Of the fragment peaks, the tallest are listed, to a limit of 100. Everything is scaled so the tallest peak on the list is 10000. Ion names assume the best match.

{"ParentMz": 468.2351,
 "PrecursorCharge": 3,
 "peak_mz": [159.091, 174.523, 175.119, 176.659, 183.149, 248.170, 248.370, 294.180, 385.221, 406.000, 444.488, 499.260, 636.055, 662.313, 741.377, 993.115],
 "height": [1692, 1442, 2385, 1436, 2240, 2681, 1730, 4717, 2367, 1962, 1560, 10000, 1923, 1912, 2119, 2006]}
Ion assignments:
294.180,y2
741.377,y5
385.221,b3
499.260,b4
662.313,b5
159.091,immonium W
ID: REVNYNWFFK (good, 90%)
Calculated monoisotopic mass: 1401.6830 Da | Share of listed intensity explained: 54% | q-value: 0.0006 | Source protein: Delta(12) fatty acid desaturase fat-2 (fat-2, G5EGA5) | Location: 333-342 | Organism: Caenorhabditis elegans | Measured neutral mass: 1401.683 Da | Order not shown by the fragments: R1-V3, N6-F8, F9-K10

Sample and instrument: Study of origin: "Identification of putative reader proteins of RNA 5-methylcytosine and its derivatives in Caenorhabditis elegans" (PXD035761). The sample was obtained from Caenorhabditis elegans. Experimental condition: material: whole worm lysate, RNA bait pulldown; time: gravid adult; medium: NGM plates with E. coli HB101. Protease used: trypsin. Instrument | Q Exactive. Processing: isotope clusters collapsed and converted to charge 1; other peaks left as measured.